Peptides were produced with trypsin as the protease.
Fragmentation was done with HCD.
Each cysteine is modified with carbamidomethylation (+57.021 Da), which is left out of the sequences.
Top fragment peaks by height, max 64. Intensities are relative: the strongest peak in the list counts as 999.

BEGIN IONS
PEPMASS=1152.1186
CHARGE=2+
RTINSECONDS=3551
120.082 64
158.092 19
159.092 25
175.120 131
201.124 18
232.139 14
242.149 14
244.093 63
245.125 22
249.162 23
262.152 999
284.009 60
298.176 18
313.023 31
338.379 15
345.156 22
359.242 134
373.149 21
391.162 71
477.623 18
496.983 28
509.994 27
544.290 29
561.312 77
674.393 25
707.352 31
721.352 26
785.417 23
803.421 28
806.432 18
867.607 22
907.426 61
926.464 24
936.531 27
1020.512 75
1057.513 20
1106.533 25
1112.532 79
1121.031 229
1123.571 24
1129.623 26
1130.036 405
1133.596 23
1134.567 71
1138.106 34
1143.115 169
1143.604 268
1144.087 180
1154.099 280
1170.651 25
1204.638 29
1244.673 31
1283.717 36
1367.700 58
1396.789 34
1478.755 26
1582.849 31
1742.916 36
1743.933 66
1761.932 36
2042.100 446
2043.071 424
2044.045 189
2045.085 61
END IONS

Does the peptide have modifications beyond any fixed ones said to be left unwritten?
No, nothing to report.

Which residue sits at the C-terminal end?
Arginine [R].

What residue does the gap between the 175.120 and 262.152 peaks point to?
That is a gap of 87.032, so it matches serine (S) (residue mass 87.032).

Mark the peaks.
y1+ +R at 175.120 | y2+ +S at 262.152 | y7+ at 721.352 | y8+ +W at 907.426 | y9+ +L at 1020.512 | y10+ +I at 1133.596 | y11+ +A at 1204.638 | y12+ +Y at 1367.700 | y15+ +YLV at 1742.916 | b4+ at 561.312 | b7+ +YLV at 936.531 | b9+ +YA at 1170.651 | b10+ +I at 1283.717 | b11+ +L at 1396.789 | b17+ at 2042.100 | y1-NH3+ at 158.092 | y2-NH3+ at 245.125 | b4-NH3+ at 544.290 | b5-NH3+ at 707.352 | a2+ at 249.162 | parent-H2O++ at 1143.115 | parent-NH3++ at 1143.604 | int. SL at 201.124 | int. IQ at 242.149 | Imm-W at 159.092 | y15+ iso1 at 1743.933

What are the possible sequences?
YIQRYLVYAILWSLSGDSR [99%]

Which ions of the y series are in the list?
y1, y2, y7, y8, y9, y10, y11, y12 and y15.